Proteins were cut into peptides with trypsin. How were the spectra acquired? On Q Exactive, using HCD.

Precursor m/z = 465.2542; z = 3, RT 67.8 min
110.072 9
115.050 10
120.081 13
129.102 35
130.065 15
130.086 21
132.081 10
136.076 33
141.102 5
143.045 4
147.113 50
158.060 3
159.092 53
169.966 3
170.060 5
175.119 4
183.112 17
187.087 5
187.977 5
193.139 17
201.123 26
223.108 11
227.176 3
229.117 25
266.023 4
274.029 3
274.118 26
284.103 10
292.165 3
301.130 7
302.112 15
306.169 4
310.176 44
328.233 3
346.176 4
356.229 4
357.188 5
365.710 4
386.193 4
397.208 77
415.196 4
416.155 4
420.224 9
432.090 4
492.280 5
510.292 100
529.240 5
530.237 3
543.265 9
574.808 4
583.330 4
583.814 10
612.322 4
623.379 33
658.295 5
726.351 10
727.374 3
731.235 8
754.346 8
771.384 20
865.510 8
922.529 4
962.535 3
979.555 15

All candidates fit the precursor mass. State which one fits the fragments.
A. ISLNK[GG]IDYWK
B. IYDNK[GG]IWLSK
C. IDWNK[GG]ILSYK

Answer C: IDWNK[GG]ILSYK.

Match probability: 99%
Ions assigned:
| m/z | ion |
|---|---|
| 147.113 | y1 |
| 310.176 | y2 |
| 397.208 | y3 |
| 510.292 | y4 |
| 623.379 | y5 |
| 865.510 | y6 |
| 979.555 | y7 |
| 229.117 | b2 |
| 415.196 | b3 |
| 529.240 | b4 |
| 771.384 | b5 |
| 386.193 | b5++ |
| 129.102 | y1-H2O |
| 130.086 | y1-NH3 |
| 292.165 | y2-H2O |
| 492.280 | y4-H2O |
| 962.535 | y7-NH3 |
| 574.808 | y8-NH3++ |
| 754.346 | b5-NH3 |
| 201.123 | a2 |
| 227.176 | IL internal |
| 274.118 | DW-CO internal |
| 301.130 | WN internal |
| 302.112 | DW internal |
| 328.233 | K[GG]I-CO internal |
| 356.229 | K[GG]I internal |
| 357.188 | NK[GG] internal |
| 416.155 | DWN internal |
| 543.265 | WNK[GG] internal |
| 658.295 | DWNK[GG] internal |
| 136.076 | immonium Y |
| 159.092 | immonium W |